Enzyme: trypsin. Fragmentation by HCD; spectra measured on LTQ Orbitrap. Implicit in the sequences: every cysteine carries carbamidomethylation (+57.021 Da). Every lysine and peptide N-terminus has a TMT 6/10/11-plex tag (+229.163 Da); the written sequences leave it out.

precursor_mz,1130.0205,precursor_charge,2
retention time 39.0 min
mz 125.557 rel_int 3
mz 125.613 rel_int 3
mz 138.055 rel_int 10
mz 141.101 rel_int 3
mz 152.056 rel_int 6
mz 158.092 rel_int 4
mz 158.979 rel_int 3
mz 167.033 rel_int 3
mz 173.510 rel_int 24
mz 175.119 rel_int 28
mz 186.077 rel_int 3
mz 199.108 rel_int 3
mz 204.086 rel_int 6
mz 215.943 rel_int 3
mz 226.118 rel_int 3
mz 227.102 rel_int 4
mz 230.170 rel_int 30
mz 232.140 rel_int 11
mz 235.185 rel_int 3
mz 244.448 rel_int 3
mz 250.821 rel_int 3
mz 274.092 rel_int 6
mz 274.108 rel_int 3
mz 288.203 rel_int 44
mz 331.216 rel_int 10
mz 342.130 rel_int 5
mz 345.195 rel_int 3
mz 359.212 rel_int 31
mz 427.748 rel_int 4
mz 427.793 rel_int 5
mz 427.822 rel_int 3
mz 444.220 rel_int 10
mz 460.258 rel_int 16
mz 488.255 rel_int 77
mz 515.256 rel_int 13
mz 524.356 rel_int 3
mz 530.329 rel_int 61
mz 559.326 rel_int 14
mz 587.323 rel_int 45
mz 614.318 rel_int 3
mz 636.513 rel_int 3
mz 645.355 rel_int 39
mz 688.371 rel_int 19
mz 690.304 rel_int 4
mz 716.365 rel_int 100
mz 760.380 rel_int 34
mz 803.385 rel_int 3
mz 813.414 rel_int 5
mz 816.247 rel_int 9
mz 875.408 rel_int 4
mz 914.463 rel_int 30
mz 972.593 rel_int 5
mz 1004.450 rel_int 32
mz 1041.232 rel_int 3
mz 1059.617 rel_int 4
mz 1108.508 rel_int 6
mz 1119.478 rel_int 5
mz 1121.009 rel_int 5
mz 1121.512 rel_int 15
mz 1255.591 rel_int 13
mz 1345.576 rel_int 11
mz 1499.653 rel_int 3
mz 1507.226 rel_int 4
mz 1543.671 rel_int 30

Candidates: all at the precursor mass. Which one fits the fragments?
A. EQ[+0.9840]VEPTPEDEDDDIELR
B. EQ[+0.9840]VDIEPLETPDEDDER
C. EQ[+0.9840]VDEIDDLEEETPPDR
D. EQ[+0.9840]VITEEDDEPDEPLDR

Final answer: A, EQ[+0.9840]VEPTPEDEDDDIELR. Compare the matched b and y ions: 18 for A, 4 for B, 4 for C and 4 for D.

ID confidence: 99%
Annotation: y(1) +R 175.119; y(2) +L 288.203; y(4) +IE 530.329; y(5) +D 645.355; y(6) +D 760.380; y(7) +D 875.408; y(8) +E 1004.450; y(9) +D 1119.478; y(11) +PE 1345.576; y(13) +PT 1543.671; b(1) +E 359.212; b(2) +Q[+0.9840] 488.255; b(3) +V 587.323; b(4) +E 716.365; b(5) +P 813.414; b(6) +T 914.463; b(9) +PED 1255.591; b(11) +ED 1499.653; y(1)-NH3 158.092; a(1) 331.216; a(2) 460.258; a(3) 559.326; a(4) 688.371; precursor-H2O 2+ 1121.009; precursor-NH3 2+ 1121.512; internal PT 199.108; internal EP 227.102; internal PED 342.130; tag ion 230.170